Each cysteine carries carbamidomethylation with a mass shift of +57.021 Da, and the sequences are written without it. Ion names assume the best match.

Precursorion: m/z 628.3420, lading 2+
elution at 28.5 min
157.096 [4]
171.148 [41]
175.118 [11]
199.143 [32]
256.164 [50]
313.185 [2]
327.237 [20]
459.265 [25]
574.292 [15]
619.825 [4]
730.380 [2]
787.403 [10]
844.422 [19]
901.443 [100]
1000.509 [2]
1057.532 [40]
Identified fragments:
- 175.12: y1+
- 459.27: y4+
- 574.29: y5+
- 730.38: y7+
- 787.40: y8+
- 844.42: y9+
- 901.44: y10+
- 1000.51: y11+
- 1057.53: y12+
- 199.14: b2+
- 256.16: b3+
- 171.15: a2+
- 619.83: prec-NH3++
- 157.10: internal VG
- 313.19: internal VGVG
Sequence: VVGVGGGGVN[Deamidated]AVNR
Certainty: 95%
Molecular formula: C52H90N18O18; Error: +1.1 ppm; Bond coverage: 9 of 13; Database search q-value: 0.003; Measured neutral mass: 1254.669 Da

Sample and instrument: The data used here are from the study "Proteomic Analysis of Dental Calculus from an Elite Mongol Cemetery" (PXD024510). Cleaved with trypsin. Recorded on Q Exactive.